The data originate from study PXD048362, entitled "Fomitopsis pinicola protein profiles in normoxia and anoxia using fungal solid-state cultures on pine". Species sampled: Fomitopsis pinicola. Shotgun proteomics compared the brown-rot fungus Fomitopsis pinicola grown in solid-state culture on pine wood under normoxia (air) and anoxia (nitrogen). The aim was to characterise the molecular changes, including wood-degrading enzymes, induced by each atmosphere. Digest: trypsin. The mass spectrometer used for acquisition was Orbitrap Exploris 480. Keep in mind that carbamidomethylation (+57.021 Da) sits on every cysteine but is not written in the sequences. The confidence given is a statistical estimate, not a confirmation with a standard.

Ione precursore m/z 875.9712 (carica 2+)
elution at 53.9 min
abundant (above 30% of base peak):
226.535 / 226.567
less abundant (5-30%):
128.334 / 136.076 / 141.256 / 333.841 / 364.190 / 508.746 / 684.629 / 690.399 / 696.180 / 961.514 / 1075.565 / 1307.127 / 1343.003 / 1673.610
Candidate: LSYLAQGGTAVGTGLNTK - 60%
Precursor neutral mass: 1749.928 Da
Fragment ions: 136.08 is immonium Y, 364.19 is b3, 961.51 is y10, 1075.57 is y12